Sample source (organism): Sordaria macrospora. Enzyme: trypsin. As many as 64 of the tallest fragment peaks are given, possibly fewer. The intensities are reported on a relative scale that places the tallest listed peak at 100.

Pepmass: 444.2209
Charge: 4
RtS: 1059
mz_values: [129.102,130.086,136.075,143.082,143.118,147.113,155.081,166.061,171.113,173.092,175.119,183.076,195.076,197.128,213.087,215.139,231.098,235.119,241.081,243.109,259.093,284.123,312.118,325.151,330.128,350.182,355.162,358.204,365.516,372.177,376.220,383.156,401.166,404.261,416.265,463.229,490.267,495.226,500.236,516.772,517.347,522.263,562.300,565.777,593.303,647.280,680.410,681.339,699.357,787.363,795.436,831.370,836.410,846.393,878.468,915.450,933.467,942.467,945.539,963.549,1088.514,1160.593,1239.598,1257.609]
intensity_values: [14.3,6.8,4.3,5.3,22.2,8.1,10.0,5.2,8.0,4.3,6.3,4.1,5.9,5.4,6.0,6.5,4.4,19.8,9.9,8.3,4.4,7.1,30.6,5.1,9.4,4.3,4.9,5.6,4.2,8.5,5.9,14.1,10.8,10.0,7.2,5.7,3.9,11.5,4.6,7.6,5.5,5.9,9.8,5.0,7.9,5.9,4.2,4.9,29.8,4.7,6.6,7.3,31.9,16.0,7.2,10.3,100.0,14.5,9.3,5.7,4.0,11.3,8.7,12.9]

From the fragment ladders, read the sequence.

The precursor ion at m/z 444.2209 carries charge 4+, so its neutral mass is 1772.854 Da.

y ladder, read from the C-terminal end, beginning with water plus a proton (19.018):
y1 147.113: +128.095 = K
y3 376.220: +229.107 = a gap consistent with Q + T
y4 562.300: +186.080 = W
y5 699.357: +137.057 = H
y6 836.410: +137.053 = H
y7 933.467: +97.057 = P
y? 1160.593: +227.126 = a gap consistent with A + R, or L/I + N, or Q + V
Gap from the last y ion to MH+: 613.27 = residues not identified by this step

b ions: N-terminus first, starting mass one proton (1.007):
b2 259.093: +258.086 = maybe E + E
b3 330.128: +71.035 = A
b4 401.166: +71.038 = A
b5 500.236: +99.070 = V

Joining the ladders at b 500.236 and y 1160.593: 114.04 = N

These steps get as far as {258.086}AAVN{227.126}PHHW{229.107}K, leaving the gaps open.

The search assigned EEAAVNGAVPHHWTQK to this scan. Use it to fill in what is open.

- EE: calculated 258.085, observed 258.086
- GAV: calculated 227.127, observed 227.126
- TQ: calculated 229.106, observed 229.107
The whole peptide comes to 1772.859 Da, against 1772.854 measured.

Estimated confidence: high
Peak assignments: 933.467: y7, 836.410: y6, 312.118: b3-H2O, 699.357: y5, 143.118: int AV-CO, 235.119: int PH, 129.102: y1-H2O, 383.156: b4-H2O, 1257.609: y11-NH3, 1160.593: y10, 401.166: b4, 915.450: y7-H2O, 241.081: b2-H2O, 562.300: y4, 330.128: b3, 372.177: int PHH, 243.109: int NGA, 147.113: y1, 171.113: int AV, 516.772: y8(2+), 130.086: y1-NH3, 376.220: y3, 358.204: y3-H2O, 197.128: int VP, 143.082: int AA, 681.339: y5-H2O, 787.363: int PHHWTQ, 500.236: b5, 259.093: b2, 231.098: a2, 350.182: y5(2+)
Probably mixed in: EASTM[Oxidation]DYITKR [z=3] - 175.119: y1, 404.261: y3, 517.347: y4, 680.410: y5, 795.436: y6, 942.467: y7